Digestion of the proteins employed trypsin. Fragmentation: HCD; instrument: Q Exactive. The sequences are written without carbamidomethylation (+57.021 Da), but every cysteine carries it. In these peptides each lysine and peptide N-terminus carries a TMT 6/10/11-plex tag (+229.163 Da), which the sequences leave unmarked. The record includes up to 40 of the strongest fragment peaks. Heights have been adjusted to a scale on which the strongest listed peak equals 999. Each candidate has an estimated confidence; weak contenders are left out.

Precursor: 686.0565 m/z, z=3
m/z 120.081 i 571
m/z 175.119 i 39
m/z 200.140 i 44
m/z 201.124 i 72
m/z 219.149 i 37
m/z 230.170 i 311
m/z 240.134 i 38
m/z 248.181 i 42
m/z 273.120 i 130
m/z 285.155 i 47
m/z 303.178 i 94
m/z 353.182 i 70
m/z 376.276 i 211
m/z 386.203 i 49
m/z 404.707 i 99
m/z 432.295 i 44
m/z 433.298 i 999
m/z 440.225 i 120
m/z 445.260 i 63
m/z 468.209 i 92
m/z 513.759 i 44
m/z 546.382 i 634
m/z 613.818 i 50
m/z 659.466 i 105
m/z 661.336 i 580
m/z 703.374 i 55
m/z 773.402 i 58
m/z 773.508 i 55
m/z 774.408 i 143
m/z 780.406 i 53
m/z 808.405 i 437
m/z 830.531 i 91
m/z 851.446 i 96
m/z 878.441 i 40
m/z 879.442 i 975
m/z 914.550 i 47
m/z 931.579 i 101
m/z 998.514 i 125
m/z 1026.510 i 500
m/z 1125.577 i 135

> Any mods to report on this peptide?
The answer is no.

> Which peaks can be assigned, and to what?
376.28 y1, 433.30 y2, 546.38 y3, 659.47 y4, 773.51 y5, 830.53 y6, 931.58 y7, 445.26 b2, 661.34 b4, 808.41 b5, 879.44 b6, 1026.51 b7, 1125.58 b8, 914.55 y7-NH3, 780.41 a5, 851.45 a6, 998.51 a7, 201.12 int(VT), 273.12 int(TGN), 285.16 int(GNL), 386.20 int(TGNL), 120.08 immonium F, 230.17 whole tag

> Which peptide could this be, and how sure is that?
SQTDFAFVTGNLIGK
Probability: 0.99

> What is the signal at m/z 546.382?
It is y3 at m/z 546.382: the last 3 residues (IGK), charge 1+.

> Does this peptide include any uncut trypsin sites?
The peptide contains none.

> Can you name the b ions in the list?
b2, b4, b5, b6, b7 and b8.

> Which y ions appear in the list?
y1, y2, y3, y4, y5, y6 and y7.